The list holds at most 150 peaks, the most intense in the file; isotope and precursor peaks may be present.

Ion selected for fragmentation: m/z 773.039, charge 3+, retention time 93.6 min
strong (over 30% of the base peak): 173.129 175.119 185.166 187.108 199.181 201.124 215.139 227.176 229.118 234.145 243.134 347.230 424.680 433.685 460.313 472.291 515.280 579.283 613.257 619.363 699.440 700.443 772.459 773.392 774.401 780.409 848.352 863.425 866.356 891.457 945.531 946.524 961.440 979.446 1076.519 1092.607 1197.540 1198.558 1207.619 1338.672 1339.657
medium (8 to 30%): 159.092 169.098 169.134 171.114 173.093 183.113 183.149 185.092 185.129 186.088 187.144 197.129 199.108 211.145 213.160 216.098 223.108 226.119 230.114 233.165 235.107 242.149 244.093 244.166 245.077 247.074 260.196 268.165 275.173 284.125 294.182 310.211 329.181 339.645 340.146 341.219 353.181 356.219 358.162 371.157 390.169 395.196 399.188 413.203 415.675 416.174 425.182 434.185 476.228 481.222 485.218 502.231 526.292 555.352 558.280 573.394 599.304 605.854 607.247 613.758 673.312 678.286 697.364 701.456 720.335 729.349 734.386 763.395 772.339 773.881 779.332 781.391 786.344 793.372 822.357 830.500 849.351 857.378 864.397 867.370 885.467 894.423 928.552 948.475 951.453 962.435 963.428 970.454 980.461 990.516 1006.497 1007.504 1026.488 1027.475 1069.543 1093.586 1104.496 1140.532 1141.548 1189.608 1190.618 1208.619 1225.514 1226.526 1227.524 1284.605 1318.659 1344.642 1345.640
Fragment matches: b3 = 226.119, y2 = 234.145, b7 2+ = 339.645, y3 = 347.230, b8 2+ = 390.169, b9-H2O 2+ = 424.680, internal HDAT = 425.182, b9 2+ = 433.685, b9 2+ 13C = 434.185, y4 = 460.313, b10-H2O 2+ = 481.222, y5 = 573.394, b6 = 607.247, b12 2+ = 613.257, b12 2+ 13C = 613.758, b7 = 678.286, y6 = 701.456, b8 = 779.332, y7 = 830.500, b9-H2O = 848.352, b9-H2O 13C = 849.351, b9 = 866.356, y8 = 945.531, a10 = 951.453, b10-H2O = 961.440, b10-H2O 13C = 962.435, b10 = 979.446, y9 = 1092.607, y10-H2O = 1189.608, y10-H2O 13C = 1190.618, y10 = 1207.619, y10 13C = 1208.619, b12 = 1225.514, b12 13C = 1226.526, b12 13C2 = 1227.524, y11 = 1338.672
Proposed peptide: PGAEHDATSIMDFDEQILLSK
How sure: very strong, 99%
Mods: none | Bonds covered: 15 of 20 | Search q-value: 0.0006 | Observed mass: 2316.095 Da | Order taken from the database: P1-A3, E4-D6, S20-K21

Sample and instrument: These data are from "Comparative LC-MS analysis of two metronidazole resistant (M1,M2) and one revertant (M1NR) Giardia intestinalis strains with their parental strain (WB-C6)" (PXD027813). Sample: Giardia lamblia ATCC 50803. Conditions of this sample: material: trophozoite cells; medium: TYI-S-33; strain: WB-C6; genotype: parental, metronidazole sensitive. The sample was digested using trypsin. The instrument was Q Exactive Plus, and the fragmentation method was HCD.